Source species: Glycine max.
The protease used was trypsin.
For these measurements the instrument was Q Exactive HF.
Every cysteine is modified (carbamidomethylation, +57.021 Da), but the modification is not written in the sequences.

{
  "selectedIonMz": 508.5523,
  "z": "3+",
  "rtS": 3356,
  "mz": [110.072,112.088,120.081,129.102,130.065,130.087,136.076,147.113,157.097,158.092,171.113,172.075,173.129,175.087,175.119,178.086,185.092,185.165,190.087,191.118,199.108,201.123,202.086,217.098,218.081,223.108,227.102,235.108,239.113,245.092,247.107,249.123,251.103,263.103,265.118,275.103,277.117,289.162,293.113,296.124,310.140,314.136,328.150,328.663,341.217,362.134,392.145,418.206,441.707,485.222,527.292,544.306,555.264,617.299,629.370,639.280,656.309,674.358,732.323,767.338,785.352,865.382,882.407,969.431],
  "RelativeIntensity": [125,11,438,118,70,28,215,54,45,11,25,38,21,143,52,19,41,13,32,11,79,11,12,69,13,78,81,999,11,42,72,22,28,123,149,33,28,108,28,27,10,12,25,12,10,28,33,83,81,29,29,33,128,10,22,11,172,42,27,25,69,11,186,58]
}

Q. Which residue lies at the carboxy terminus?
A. Arginine, i.e. R.

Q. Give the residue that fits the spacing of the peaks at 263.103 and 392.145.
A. Taking the difference yields 129.042, in agreement with glutamate (E), residue mass 129.043.

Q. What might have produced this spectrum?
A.
* DFEYSPETHENR | firm, 99%

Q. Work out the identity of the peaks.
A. {"a2": 235.108, "imm(F)": 120.081, "imm(Y)": 136.076, "y7": 882.407, "y5": 656.309, "internal-EY-CO": 265.118, "y4": 555.264, "imm(H)": 110.072, "b2": 263.103, "y2": 289.162, "y3": 418.206, "y7²⁺": 441.707, "internal-PE": 227.102, "internal-PE-CO": 199.108, "internal-YS-CO": 223.108, "y6": 785.352, "y8": 969.431, "y1": 175.119, "internal-SP-CO": 157.097, "b2-H2O": 245.092, "internal-SP": 185.092, "internal-EY-H2O": 275.103, "b3": 392.145, "y8²⁺": 485.222, "internal-YS": 251.103, "internal-FE": 277.117, "internal-EY": 293.113, "internal-SPE-H2O": 296.124, "internal-PET": 328.150, "y6-H2O": 767.338, "internal-FE-CO": 249.123, "y5²⁺": 328.663, "internal-SPE": 314.136, "y1-NH3": 158.092, "internal-TH": 239.113, "imm(R-NH3)": 112.088, "y7-NH3": 865.382, "y5-NH3": 639.280, "internal-PET-H2O": 310.140}

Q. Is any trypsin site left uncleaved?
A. Count: 0.

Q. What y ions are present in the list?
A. y1, y2, y3, y4, y5, y6, y7 and y8.